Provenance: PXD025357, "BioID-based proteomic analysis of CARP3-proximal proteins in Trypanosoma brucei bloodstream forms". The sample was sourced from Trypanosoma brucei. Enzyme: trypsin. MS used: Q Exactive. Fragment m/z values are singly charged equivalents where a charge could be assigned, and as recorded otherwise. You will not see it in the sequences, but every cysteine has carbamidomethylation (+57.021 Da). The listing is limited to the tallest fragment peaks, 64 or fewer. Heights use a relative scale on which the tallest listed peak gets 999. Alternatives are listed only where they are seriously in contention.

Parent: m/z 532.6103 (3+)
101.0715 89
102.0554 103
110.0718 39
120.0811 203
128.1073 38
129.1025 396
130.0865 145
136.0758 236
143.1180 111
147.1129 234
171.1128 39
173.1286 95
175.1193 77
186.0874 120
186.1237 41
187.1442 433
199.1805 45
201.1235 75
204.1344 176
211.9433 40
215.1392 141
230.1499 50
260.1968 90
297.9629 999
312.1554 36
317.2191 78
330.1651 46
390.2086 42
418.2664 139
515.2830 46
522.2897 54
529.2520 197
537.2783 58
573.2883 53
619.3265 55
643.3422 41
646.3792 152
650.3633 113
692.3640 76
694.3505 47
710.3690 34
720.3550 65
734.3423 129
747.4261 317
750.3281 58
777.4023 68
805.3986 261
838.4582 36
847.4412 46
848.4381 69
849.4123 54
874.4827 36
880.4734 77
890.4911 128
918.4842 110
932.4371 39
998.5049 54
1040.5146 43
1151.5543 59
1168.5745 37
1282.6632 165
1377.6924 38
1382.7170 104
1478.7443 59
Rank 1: VTKEDFETIDTLGK
Match confidence: 98%
Mods: none; Molecular formula: C70H114N16O26; Theoretical neutral mass: 1594.8090 Da; Intensity explained: 36%; Bonds covered: 9 of 13; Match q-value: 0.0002; Protein: Serine/threonine-protein kinase, putative (Tb03.48O8.470, Q582V7); Precursor neutral mass: 1594.809 Da; Order not shown by the fragments: V1-T2, K3-D5, I9-D10
Annotation: imm. E at 102.0554, imm. F at 120.0811, y1-18 at 129.1025, y1-17 at 130.0865, y1 at 147.1129, a2 at 173.1286, y2-18 at 186.1237, b2 at 201.1235, y2 at 204.1344, internal TID-18 at 312.1554, y3 at 317.2191, internal TID at 330.1651, y4 at 418.2664, y5-18 at 515.2830, b5 at 573.2883, y6 at 646.3792, a6 at 692.3640, b6 at 720.3550, y7 at 747.4261, b8-18 at 932.4371, y12-18 at 1377.6924, y13-18 at 1478.7443